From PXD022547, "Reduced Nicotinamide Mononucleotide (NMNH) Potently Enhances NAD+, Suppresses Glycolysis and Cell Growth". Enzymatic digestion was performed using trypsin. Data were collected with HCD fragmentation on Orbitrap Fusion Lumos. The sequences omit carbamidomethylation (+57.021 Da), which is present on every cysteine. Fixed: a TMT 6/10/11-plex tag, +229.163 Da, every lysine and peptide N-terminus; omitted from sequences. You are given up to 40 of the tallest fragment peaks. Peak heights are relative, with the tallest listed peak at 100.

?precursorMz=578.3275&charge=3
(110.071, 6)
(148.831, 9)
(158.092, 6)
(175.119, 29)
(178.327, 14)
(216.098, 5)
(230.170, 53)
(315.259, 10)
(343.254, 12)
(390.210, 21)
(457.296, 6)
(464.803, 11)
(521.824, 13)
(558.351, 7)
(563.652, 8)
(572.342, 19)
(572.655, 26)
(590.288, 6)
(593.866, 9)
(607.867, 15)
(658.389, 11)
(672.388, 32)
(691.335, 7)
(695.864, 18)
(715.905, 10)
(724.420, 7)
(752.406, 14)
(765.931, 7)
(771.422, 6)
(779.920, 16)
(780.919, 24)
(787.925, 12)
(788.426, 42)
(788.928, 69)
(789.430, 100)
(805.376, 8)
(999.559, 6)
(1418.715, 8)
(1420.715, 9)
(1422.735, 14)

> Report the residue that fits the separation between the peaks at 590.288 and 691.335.
Between the peaks lies a gap of 101.047, matching threonine (T), for which the residue mass is 101.048.

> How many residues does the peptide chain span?
11 residues long.

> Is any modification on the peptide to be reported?
The answer is no.

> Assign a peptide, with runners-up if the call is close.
{"INNKNTAESQR": 0.99}

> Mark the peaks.
y1 (175.12); y3 (390.21); y5 (590.29); y6 (691.34); y7 (805.38); y10++ (695.86); b1 (343.25); b2 (457.30); b4++ (464.80); b5++ (521.82); b6++ (572.34); b7++ (607.87); b8++ (672.39); b9++ (715.91); b10++ (779.92); y1-NH3 (158.09); b10-NH3++ (771.42); a1 (315.26); precursor-NH3+++ (572.66); intact tag (230.17)